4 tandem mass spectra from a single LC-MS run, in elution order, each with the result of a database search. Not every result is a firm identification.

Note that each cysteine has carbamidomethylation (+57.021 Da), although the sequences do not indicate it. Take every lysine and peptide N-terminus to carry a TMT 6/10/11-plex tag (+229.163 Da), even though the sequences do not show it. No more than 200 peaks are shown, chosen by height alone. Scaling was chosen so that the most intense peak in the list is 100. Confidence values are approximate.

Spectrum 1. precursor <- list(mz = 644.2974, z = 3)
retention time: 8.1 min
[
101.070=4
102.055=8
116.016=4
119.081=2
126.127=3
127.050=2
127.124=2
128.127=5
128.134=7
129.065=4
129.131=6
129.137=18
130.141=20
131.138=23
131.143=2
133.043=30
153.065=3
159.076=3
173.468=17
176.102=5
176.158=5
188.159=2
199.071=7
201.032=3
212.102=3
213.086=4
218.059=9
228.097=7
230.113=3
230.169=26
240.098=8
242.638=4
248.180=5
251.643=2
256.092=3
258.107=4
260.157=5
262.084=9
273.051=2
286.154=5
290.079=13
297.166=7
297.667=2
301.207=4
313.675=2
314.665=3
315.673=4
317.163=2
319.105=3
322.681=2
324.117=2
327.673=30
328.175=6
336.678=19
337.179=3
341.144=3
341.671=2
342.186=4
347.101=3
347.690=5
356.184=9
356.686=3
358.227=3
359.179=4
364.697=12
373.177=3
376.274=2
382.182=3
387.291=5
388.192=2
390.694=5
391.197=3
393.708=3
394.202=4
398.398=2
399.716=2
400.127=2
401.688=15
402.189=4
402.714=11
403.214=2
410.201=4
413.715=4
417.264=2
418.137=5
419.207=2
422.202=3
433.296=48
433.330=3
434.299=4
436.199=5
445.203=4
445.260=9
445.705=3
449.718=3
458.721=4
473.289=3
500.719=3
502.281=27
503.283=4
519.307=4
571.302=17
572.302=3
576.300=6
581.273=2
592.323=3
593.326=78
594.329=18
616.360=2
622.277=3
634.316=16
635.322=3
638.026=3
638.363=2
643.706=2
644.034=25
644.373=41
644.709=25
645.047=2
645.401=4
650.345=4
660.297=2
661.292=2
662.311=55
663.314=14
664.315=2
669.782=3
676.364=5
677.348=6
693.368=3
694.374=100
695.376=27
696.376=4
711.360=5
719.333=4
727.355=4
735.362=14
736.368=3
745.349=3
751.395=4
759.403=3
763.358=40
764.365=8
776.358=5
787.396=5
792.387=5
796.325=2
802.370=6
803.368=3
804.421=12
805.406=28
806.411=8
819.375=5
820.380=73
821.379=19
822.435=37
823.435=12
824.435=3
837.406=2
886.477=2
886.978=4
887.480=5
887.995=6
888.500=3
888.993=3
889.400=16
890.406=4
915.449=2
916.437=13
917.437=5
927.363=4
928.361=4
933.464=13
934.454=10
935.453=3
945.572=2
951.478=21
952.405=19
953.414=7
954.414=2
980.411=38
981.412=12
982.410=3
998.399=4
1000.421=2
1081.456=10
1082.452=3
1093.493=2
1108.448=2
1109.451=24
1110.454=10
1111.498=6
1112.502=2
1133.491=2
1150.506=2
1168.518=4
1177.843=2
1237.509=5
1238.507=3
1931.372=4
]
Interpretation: no peptide assigned

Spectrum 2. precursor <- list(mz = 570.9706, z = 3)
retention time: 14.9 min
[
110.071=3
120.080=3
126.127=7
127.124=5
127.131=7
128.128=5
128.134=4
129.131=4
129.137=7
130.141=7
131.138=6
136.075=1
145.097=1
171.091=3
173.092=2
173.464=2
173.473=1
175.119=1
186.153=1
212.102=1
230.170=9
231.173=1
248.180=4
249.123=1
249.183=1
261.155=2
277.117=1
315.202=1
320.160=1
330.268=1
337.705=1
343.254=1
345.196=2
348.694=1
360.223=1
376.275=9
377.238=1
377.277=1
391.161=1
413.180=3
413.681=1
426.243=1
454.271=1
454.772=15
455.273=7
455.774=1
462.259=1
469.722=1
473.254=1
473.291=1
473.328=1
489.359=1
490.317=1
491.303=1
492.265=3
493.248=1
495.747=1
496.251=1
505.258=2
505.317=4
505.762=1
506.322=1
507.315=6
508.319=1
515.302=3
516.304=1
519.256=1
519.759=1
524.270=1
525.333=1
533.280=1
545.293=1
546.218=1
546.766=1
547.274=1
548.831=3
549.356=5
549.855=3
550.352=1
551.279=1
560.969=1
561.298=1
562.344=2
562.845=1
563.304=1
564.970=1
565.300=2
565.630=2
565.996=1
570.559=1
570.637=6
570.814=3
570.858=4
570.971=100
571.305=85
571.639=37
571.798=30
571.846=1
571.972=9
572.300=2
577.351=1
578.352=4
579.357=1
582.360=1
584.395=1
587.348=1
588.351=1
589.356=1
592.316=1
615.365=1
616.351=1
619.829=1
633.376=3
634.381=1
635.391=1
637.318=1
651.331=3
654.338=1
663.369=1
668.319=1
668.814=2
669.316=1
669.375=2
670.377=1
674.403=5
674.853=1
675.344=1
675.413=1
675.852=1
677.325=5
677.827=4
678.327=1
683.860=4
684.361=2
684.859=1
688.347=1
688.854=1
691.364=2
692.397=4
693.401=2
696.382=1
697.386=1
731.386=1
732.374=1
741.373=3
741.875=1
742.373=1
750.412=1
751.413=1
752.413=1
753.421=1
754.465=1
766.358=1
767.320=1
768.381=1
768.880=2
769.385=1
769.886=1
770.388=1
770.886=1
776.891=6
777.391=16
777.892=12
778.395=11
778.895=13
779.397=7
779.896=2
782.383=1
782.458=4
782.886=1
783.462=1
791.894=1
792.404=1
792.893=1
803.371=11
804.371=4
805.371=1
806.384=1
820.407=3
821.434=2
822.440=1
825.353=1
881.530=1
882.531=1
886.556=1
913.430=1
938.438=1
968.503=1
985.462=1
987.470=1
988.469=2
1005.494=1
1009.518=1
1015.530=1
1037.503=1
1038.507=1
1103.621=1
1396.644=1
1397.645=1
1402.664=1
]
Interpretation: DQSQDLVPSNK + a sodium ion in place of a proton (+21.982 Da) (site open)
Match confidence: 40%
Not ruled out: none
What each peak is: 126.127 is tag reporter; 127.124 is tag reporter; 127.131 is tag reporter; 128.128 is tag reporter; 128.134 is tag reporter; 129.131 is tag reporter; 129.137 is tag reporter; 130.141 is tag reporter; 131.138 is tag reporter; 230.170 is whole tag; 231.173 is whole tag M+1; 337.705 is y4++; 345.196 is b1; 376.275 is y1; 377.277 is y1 M+1; 473.254 is b2; 473.291 is y2-NH3; 490.317 is y2; 564.970 is p-H2O+++; 565.300 is p-NH3+++; 565.630 is p-NH3+++ M+1; 570.971 is p+++; 571.305 is p+++ M+1; 571.639 is p+++ M+2; 571.972 is p+++ M+3; 577.351 is y3; 619.829 is y9++; 674.403 is y4; 674.853 is y10-H2O++; 675.344 is y10-NH3++; 675.852 is y10-NH3++ M+1; 683.860 is y10++; 684.361 is y10++ M+1; 684.859 is y10++ M+2; 688.347 is b4; 825.353 is b5; 886.556 is y6; 938.438 is b6; 1037.503 is b7; 1038.507 is b7 M+1

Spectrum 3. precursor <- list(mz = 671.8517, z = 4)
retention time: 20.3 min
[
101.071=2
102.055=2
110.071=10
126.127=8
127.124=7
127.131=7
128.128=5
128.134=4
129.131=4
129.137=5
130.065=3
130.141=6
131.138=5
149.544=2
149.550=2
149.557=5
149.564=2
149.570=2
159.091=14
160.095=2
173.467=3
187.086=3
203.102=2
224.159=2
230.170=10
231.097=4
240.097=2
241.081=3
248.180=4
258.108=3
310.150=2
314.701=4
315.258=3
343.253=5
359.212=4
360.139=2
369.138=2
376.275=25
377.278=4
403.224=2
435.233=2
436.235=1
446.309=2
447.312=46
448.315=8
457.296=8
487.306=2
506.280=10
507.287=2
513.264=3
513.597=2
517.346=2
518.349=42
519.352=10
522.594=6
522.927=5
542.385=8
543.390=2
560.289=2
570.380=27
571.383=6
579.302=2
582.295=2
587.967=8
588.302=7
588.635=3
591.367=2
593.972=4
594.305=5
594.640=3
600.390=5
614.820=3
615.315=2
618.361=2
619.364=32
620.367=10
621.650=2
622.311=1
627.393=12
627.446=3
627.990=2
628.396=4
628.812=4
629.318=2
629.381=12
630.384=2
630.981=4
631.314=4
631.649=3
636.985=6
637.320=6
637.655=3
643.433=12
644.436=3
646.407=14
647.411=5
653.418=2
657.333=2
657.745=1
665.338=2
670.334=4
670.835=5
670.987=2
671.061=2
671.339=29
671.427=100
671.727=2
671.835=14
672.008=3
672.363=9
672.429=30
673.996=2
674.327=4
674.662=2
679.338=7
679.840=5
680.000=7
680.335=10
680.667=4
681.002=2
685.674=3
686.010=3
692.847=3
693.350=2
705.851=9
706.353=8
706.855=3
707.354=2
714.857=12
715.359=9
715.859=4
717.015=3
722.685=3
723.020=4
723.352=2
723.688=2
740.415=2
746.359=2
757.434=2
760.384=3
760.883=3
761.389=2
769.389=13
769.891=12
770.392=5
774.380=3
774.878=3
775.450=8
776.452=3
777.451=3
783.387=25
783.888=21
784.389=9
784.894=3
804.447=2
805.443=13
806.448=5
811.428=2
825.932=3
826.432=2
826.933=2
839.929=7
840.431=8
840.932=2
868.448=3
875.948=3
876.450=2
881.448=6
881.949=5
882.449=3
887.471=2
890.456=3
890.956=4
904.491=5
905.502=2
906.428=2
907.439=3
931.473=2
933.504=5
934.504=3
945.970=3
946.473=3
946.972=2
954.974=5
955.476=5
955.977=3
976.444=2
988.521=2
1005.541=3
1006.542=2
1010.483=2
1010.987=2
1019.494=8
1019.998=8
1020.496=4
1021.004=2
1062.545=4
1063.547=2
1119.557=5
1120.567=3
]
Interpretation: EFLWQEGHTAHLTEEQAAK via the M+1 peak
Match confidence: 99%
Not ruled out: none
Cleavages seen: 18 of 18
From protein: proline--tRNA ligase (CTHT_0036140, G0S7A3)
What each peak is: 101.071 is immonium Q; 102.055 is immonium E; 110.071 is immonium H; 126.127 is tag reporter; 127.124 is tag reporter; 127.131 is tag reporter; 128.128 is tag reporter; 128.134 is tag reporter; 129.131 is tag reporter; 129.137 is tag reporter; 130.141 is tag reporter; 131.138 is tag reporter; 159.091 is immonium W; 160.095 is immonium W M+1; 203.102 is internal TE-CO; 224.159 is y2++; 230.170 is whole tag; 231.097 is internal TE; 240.097 is internal QE-H2O; 258.108 is internal QE; 310.150 is internal HTA; 359.212 is b1; 360.139 is internal TEE; 376.275 is y1; 377.278 is y1 M+1; 447.312 is y2; 448.315 is y2 M+1; 506.280 is b2; 507.287 is b2 M+1; 518.349 is y3; 519.352 is y3 M+1; 522.594 is b11+++; 522.927 is b11+++ M+1; 560.289 is b12+++; 591.367 is a3; 593.972 is b13+++; 594.305 is b13+++ M+1; 594.640 is b13+++ M+2; 619.364 is b3; 620.367 is b3 M+1; 628.396 is y4-H2O; 628.812 is b8++; 629.318 is b8++ M+1; 629.381 is y4-NH3; 630.384 is y4-NH3 M+1; 636.985 is b14+++; 637.320 is b14+++ M+1; 637.655 is b14+++ M+2; 646.407 is y4; 647.411 is y4 M+1; 679.338 is b9++; 679.840 is b9++ M+1; 680.000 is b15+++; 680.335 is b15+++ M+1; 680.667 is b15+++ M+2; 681.002 is b15+++ M+3; 705.851 is b10-H2O++; 706.353 is b10-H2O++ M+1; 706.855 is b10-H2O++ M+2; 707.354 is b10-H2O++ M+3; 714.857 is b10++; 715.359 is b10++ M+1; 715.859 is b10++ M+2; 722.685 is b16+++; 723.020 is b16+++ M+1; 723.352 is b16+++ M+2; 723.688 is b16+++ M+3; 746.359 is b17+++; 757.434 is y5-H2O; 774.380 is b11-H2O++; 774.878 is b11-H2O++ M+1; 775.450 is y5; 776.452 is y5 M+1; 777.451 is a4; 783.387 is b11++; 783.888 is b11++ M+1; 784.389 is b11++ M+2; 784.894 is b11++ M+3; 805.443 is b4; 806.448 is b4 M+1; 811.428 is y13++; 839.929 is b12++; 840.431 is b12++ M+1; 840.932 is b12++ M+2; 875.948 is y14++; 876.450 is y14++ M+1; 881.448 is b13-H2O++; 881.949 is b13-H2O++ M+1; 882.449 is b13-H2O++ M+2; 887.471 is y6-NH3; 890.456 is b13++; 890.956 is b13++ M+1; 904.491 is y6; 905.502 is a5; 933.504 is b5; 934.504 is b5 M+1; 945.970 is b14-H2O++; 946.473 is b14-H2O++ M+1; 946.972 is b14-H2O++ M+2; 954.974 is b14++; 955.476 is b14++ M+1; 955.977 is b14++ M+2; 988.521 is y7-NH3; 1005.541 is y7; 1006.542 is y7 M+1; 1010.483 is b15-H2O++; 1010.987 is b15-NH3++; 1019.494 is b15++; 1019.998 is b15++ M+1; 1020.496 is b15++ M+2; 1021.004 is b15++ M+3; 1062.545 is b6; 1063.547 is b6 M+1; 1119.557 is b7; 1120.567 is b7 M+1

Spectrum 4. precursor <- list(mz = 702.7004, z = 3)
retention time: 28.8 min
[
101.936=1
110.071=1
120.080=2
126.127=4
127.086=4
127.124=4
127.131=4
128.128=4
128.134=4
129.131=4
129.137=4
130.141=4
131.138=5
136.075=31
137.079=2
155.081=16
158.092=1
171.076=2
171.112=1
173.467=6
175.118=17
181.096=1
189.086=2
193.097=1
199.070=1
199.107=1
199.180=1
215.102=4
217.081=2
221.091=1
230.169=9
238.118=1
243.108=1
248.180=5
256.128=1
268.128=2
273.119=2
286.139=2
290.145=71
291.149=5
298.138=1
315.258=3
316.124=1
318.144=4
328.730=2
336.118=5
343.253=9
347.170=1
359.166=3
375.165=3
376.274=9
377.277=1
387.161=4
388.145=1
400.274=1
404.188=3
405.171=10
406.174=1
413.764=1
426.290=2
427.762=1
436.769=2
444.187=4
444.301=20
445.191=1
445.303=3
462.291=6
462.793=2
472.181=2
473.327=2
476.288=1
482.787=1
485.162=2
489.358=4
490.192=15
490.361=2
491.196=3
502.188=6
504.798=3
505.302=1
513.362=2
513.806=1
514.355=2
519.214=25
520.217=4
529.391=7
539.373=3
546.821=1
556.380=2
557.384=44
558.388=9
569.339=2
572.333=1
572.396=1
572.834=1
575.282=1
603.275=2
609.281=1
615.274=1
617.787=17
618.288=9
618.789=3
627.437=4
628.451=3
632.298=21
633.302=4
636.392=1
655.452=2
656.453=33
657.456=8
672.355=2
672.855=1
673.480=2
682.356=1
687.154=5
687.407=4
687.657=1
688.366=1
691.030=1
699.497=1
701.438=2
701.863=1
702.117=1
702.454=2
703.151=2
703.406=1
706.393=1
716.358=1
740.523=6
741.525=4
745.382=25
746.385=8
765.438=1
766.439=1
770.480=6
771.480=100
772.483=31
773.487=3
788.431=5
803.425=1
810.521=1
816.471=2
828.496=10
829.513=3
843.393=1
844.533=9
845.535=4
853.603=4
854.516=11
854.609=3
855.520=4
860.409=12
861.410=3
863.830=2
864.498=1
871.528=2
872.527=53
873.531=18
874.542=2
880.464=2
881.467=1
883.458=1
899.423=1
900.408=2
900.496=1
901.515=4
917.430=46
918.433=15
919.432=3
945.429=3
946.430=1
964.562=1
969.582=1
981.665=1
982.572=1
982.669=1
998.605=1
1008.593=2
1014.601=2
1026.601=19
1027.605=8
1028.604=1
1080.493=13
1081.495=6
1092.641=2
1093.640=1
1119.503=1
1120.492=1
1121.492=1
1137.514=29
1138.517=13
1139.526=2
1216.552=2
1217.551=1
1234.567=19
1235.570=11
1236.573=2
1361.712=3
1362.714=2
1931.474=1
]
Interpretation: LTIVDTPGYGDLINN(deam)DR
Match confidence: 99%
Not ruled out: none
Precursor error: -2.4 ppm
Cleavages seen: 16 of 16
From protein: Putative GTP binding protein (CTHT_0001700, G0RZ49)
What each peak is: 126.127 is tag reporter; 127.086 is internal PG-CO; 127.124 is tag reporter; 127.131 is tag reporter; 128.128 is tag reporter; 128.134 is tag reporter; 129.131 is tag reporter; 129.137 is tag reporter; 130.141 is tag reporter; 131.138 is tag reporter; 136.075 is immonium Y; 137.079 is immonium Y M+1; 155.081 is internal PG; 158.092 is y1-NH3; 171.112 is internal TP-CO; 175.118 is y1; 181.096 is internal TP-H2O; 189.086 is internal DT-CO; 193.097 is internal GY-CO; 199.070 is internal DT-H2O; 199.107 is internal TP; 215.102 is internal VD; 217.081 is internal DT; 221.091 is internal GY; 230.169 is whole tag; 238.118 is internal TPG-H2O; 256.128 is internal TPG; 273.119 is y2-NH3; 286.139 is internal GDL; 290.145 is y2; 291.149 is y2 M+1; 315.258 is a1; 318.144 is internal PGY; 336.118 is internal YGD; 343.253 is b1; 375.165 is internal PGYG; 387.161 is y3-H2O; 388.145 is y3-NH3; 405.171 is y3; 406.174 is y3 M+1; 426.290 is b2-H2O; 444.301 is b2; 445.303 is b2 M+1; 490.192 is internal PGYGD; 491.196 is internal PGYGD M+1; 502.188 is y4-NH3; 519.214 is y4; 520.217 is y4 M+1; 529.391 is a3; 539.373 is b3-H2O; 557.384 is b3; 558.388 is b3 M+1; 603.275 is internal PGYGDL; 615.274 is y5-NH3; 617.787 is y11++; 618.288 is y11++ M+1; 618.789 is y11++ M+2; 632.298 is y5; 633.302 is y5 M+1; 656.453 is b4; 657.456 is b4 M+1; 745.382 is y6; 746.385 is y6 M+1; 771.480 is b5; 772.483 is b5 M+1; 773.487 is b5 M+2; 844.533 is a6; 845.535 is a6 M+1; 854.516 is b6-H2O; 855.520 is b6-H2O M+1; 860.409 is y7; 861.410 is y7 M+1; 872.527 is b6; 873.531 is b6 M+1; 874.542 is b6 M+2; 899.423 is y8-H2O; 900.408 is y8-NH3; 917.430 is y8; 918.433 is y8 M+1; 919.432 is y8 M+2; 969.582 is b7; 998.605 is a8; 1008.593 is b8-H2O; 1026.601 is b8; 1027.605 is b8 M+1; 1028.604 is b8 M+2; 1080.493 is y9; 1081.495 is y9 M+1; 1119.503 is y10-H2O; 1120.492 is y10-NH3; 1121.492 is y10-NH3 M+1; 1137.514 is y10; 1138.517 is y10 M+1; 1139.526 is y10 M+2; 1216.552 is y11-H2O; 1217.551 is y11-H2O M+1; 1234.567 is y11; 1235.570 is y11 M+1; 1236.573 is y11 M+2; 1361.712 is b11; 1362.714 is b11 M+1

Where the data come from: Organism of origin: Thermochaetoides thermophila. Experimental condition: strain: CGMCC 3.17990; material: mycelium; medium: CCM medium; time: 3 days growth; temperature: 30, 50 and 55 °C mixed in one TMT set; fraction: 10. The digestion used trypsin. Mass spectrometer Q Exactive Plus, fragmentation HCD.